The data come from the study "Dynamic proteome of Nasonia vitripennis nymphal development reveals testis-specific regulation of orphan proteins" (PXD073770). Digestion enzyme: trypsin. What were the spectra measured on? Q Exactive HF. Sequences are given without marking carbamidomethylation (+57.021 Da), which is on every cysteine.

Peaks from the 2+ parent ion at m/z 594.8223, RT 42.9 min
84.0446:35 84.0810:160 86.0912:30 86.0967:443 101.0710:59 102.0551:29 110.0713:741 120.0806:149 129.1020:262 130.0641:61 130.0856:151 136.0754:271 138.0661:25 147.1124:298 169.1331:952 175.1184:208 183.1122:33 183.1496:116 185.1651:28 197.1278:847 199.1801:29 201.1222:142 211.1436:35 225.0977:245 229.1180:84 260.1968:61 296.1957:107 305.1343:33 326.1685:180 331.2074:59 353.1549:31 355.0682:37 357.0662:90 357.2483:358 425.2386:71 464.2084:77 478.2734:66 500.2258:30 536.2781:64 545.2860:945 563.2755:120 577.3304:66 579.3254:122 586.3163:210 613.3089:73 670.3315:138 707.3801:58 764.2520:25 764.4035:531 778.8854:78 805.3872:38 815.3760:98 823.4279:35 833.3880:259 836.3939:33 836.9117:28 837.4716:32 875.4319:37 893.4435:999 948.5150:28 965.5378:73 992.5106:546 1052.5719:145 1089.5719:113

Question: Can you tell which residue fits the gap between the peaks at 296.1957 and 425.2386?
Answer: The interval measures 129.0429 and matches glutamate (E), residue mass 129.0426.

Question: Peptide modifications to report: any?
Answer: Modifications to report: none.

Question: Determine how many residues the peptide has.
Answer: The peptide is 11 residues long.

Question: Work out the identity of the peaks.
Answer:
  175.1184 y1 +R
  331.2074 y3 +GV
  478.2734 y4 +F
  579.3254 y5 +T
  707.3801 y6 +Q
  764.4035 y7 +G
  893.4435 y8 +E
  992.5106 y9 +V
  1089.5719 y10 +P
  545.2860 y10(2+)
  197.1278 b2 +VP
  296.1957 b3 +V
  425.2386 b4 +E
  875.4319 y8-H2O
  536.2781 y10-H2O(2+)
  169.1331 a2
  201.1222 internal-VE-CO
  229.1180 internal-VE
  326.1685 internal-PVE
  84.0446 imm(E-H2O)
  101.0710 imm(Q)
  102.0551 imm(E)
  120.0806 imm(F)

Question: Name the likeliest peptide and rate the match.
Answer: {"VPVEGQTFGVR": "confident, 99%"}
Probable second peptide in the scan: HSQFIGYPIK [z=2] - y1 147.1124, b2 225.0977, y2 260.1968, b3 353.1549, y3 357.2483, b4 500.2258, y5 577.3304, b5 613.3089, b6 670.3315, b7 833.3880, y8 965.5378, y9 1052.5719